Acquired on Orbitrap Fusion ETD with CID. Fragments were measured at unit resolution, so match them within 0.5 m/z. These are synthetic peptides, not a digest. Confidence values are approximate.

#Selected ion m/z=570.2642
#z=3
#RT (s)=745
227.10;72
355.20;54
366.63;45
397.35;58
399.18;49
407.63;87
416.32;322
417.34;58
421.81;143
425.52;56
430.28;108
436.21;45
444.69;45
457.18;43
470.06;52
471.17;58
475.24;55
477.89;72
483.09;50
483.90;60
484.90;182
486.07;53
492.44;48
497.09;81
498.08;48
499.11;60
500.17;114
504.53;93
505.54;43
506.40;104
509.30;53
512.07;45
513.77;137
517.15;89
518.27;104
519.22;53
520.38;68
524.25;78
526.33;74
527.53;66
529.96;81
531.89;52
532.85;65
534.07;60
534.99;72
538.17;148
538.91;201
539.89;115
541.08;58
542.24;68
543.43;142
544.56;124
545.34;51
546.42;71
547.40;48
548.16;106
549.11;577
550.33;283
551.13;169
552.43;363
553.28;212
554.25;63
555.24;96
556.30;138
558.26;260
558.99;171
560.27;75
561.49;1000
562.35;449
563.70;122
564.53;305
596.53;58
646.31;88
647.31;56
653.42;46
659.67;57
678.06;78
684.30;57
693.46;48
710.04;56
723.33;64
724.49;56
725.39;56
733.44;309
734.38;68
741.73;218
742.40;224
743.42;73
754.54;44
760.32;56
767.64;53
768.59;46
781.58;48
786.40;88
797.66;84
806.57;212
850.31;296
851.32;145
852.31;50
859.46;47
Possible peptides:
- PEQKNYVGM[Oxidation]QNC[Carbamidomethyl]PK (prob. 99%)
Modified residues: oxidation on M9 and carbamidomethylation on C12; Formula: C71H113N21O24S2; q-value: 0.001; Residues whose order the peaks leave open: K4-Y6, G8-M9, N11-C12, P13-K14
Labelled peaks: 355.20: b3, 430.28: b7^2+, 500.17: y4-18, 518.27: y4, 538.17: y13^3+, 564.53: parent-18^3+, 646.31: y5, 733.44: b12^2+, 741.73: y12^2+, 760.32: b6, 806.57: y13^2+, 850.31: y7, 851.32: y7 13C, 859.46: b7